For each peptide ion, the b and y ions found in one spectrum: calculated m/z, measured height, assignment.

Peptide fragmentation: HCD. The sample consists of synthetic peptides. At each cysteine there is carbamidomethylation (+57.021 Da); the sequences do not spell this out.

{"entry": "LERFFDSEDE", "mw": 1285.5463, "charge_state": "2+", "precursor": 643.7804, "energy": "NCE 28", "x": [148.060,243.134,263.087,399.235,448.219,546.303,693.372,808.399,895.431,1024.473,1044.427,1139.500], "h": [49,13,83,14,7,9,34,76,42,100,9,44], "ion": ["y1","b2","y2","b3","b7(2+)","b4","b5","b6","b7","b8","y8","b9"]}

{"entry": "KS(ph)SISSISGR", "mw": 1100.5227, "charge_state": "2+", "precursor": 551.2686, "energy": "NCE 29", "x": [175.119,232.140,296.101,319.172,432.257,519.289,606.321,719.405,806.437,973.435], "h": [7,6,19,19,9,21,70,30,100,31], "ion": ["y1","y2","b2","y3","y4","y5","y6","y7","y8","y9"]}

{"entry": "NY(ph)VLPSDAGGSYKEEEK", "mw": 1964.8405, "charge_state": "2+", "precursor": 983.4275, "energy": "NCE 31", "x": [358.080,457.148,570.232,698.815,755.357,804.891,969.452,1026.474,1097.511,1396.623,1509.707], "h": [62,98,20,24,6,3,5,11,11,100,16], "ion": ["b2","b3","b4","y13(2+)","y14(2+)","y15(2+)","y8","y9","y10","y13","y14"]}

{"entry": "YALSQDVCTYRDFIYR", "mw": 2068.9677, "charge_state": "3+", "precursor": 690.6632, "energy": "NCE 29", "x": [175.119,235.108,348.192,435.224,567.291,598.335,647.306,679.314,696.840,713.362,754.354,810.362,818.383,861.899,866.904,918.441,953.959], "h": [7,45,4,2,3,8,8,2,25,1,27,5,29,100,3,70,24], "ion": ["y1","b2","b3","b4","y8(2+)","y4","y9(2+)","b11(2+)","y10(2+)","y5","y11(2+)","b13(2+)","y12(2+)","y13(2+)","b14(2+)","y14(2+)","y15(2+)"]}

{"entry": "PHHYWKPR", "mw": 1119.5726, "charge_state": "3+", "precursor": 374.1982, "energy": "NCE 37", "x": [175.119,235.119,272.172,372.178,400.267,443.738,586.346,749.409,886.468], "h": [100,73,96,22,42,5,58,73,20], "ion": ["y1","b2","y2","b3","y3","y6(2+)","y4","y5","y6"]}

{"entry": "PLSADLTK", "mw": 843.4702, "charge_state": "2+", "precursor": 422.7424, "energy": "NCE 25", "x": [147.113,211.144,248.160,298.176,361.245,476.271,484.240,547.309,597.324,634.341,747.425], "h": [7,24,6,4,9,2,7,5,2,100,44], "ion": ["y1","b2","y2","b3","y3","y4","b5","y5","b6","y6","y7"]}

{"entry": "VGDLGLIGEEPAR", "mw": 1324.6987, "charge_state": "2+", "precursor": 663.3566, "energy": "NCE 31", "x": [157.097,175.119,272.124,343.209,385.208,386.203,442.230,472.251,555.314,601.294,658.315,668.398,771.400,884.484,941.505,1054.589,1169.616,1226.638], "h": [6,6,78,26,9,2,18,18,21,9,100,4,62,15,47,5,2,5], "ion": ["b2","y1","b3","y3","b4","y7(2+)","b5","y4","b6","y5","y6","b7","y7","y8","y9","y10","y11","y12"]}